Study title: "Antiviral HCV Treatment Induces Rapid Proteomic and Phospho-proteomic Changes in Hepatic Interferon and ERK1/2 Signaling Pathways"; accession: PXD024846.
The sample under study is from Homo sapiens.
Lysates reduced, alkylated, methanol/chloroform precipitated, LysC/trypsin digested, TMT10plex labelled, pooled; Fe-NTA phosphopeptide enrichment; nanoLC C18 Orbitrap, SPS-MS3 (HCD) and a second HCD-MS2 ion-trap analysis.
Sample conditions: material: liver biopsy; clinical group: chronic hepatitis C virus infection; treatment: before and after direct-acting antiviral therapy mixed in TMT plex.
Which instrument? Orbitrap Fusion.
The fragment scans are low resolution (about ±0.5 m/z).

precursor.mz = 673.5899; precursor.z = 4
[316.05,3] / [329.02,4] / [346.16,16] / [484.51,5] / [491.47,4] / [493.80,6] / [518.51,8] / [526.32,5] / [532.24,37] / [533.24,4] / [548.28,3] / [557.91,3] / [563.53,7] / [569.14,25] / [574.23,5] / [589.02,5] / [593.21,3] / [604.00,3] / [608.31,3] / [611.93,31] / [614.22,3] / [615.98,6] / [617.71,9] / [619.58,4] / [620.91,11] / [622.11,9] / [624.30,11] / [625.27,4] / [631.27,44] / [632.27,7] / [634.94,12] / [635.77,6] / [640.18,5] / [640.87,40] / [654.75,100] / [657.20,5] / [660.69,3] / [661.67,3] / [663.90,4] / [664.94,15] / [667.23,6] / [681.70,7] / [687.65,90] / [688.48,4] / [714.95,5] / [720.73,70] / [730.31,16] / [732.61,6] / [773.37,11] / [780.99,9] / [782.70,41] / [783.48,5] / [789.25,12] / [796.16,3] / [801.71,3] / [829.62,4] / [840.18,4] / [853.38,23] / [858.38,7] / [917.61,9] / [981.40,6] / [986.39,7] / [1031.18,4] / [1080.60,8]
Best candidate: [TMT6plex]-HK[TMT6plex]S[Phospho]DNETNLQQQVVWGNR
Confidence: about even, 60%
Other possibilities: [TMT6plex]-HK[TMT6plex]SDNET[Phospho]NLQQQVVWGNR (less likely, 35%)
The site of the modification is ambiguous.
Source protein: C-myc promoter-binding protein (DENND4A, Q7Z401); Residues: 1013-1030
Ion assignments (top candidate): 346.16 = y3, 532.24 = y4, 631.27 = y5, 730.31 = y6, 858.38 = y7, 986.39 = y8, 557.91 = y9++, 789.25 = b9++, 853.38 = b10++, 917.61 = b11++, 611.93 = b11+++, 654.75 = b12+++, 687.65 = b13+++, 1080.60 = b14++, 720.73 = b14+++, 782.70 = b15+++, 533.24 = y4 M+1, 632.27 = y5 M+1